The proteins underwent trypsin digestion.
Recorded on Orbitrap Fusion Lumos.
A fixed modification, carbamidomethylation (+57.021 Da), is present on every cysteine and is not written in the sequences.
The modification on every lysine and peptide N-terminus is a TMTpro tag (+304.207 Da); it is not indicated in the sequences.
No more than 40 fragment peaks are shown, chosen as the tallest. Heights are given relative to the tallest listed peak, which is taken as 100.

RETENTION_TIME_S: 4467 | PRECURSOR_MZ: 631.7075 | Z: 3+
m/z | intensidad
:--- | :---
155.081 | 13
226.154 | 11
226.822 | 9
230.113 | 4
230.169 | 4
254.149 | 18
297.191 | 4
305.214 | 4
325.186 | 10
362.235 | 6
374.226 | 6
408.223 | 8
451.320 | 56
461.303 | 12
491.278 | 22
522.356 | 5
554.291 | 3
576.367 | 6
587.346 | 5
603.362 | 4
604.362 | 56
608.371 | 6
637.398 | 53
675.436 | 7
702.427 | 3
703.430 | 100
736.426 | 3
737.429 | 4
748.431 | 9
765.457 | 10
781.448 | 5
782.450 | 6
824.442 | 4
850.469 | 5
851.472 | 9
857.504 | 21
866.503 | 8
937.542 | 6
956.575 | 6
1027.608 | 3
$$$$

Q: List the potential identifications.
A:
- GEIVPGVATQWK | confident, 99%

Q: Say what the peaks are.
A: {"y1": 451.320, "y2": 637.398, "y3": 765.457, "y4": 866.503, "y5": 937.542, "b1": 362.235, "b2": 491.278, "b3": 604.362, "b4": 703.430, "b6": 857.504, "b7": 956.575, "b8": 1027.608, "y3-NH3": 748.431, "a3": 576.367, "a4": 675.436, "int(PG)": 155.081, "int(TQ)": 230.113, "int(VPG)": 254.149, "int(PGVA)": 325.186, "int(PGVATQ)": 554.291, "whole tag": 305.214}

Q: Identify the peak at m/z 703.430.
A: The ion b4 gives the peak at m/z 703.430; it corresponds to the first 4 residues (GEIV), charge 1+.